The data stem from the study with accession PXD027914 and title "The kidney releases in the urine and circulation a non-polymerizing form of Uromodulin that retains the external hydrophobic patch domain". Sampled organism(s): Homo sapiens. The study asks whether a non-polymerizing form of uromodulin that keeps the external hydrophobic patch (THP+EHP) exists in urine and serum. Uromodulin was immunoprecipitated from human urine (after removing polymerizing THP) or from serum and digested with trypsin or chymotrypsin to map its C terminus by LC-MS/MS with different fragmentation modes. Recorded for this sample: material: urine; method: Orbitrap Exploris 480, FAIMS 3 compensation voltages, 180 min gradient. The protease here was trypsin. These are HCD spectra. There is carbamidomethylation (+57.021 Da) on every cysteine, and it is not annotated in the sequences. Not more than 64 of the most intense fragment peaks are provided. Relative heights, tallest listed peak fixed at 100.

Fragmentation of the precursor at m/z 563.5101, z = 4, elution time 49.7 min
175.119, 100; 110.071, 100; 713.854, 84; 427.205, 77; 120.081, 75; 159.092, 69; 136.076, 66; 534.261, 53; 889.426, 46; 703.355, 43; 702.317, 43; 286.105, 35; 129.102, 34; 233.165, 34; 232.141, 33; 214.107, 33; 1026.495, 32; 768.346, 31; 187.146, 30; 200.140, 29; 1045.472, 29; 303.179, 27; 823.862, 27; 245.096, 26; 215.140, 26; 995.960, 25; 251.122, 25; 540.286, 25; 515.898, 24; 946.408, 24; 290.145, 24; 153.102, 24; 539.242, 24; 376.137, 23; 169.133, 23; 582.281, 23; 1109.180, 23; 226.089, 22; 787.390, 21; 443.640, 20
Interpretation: VPM[+15.9949]MLQDQEHHWYLHDR (uncertain); else VPMM[+15.9949]LQDQEHHWYLHDR (uncertain)
Too few site-determining ions to place the modification firmly.
From protein: Kallistatin (SERPINA4, P29622); Location: 243-259; Observed mass: 2250.011 Da
Fragment matches for the leading candidate:
ion	m/z
Imm-H	110.07
Imm-Y	136.08
Imm-W	159.09
a2	169.13
y1	175.12
y3 2+	214.11
int PM[+15.9949]	245.10
y2	290.15
int PM[+15.9949]M	376.14
y3	427.21
y4	540.29
y8 2+	582.28
y10-NH3 2+	702.32
y5	703.36
y11 2+	768.35
y12-NH3 2+	823.86
y6	889.43
y7	1026.50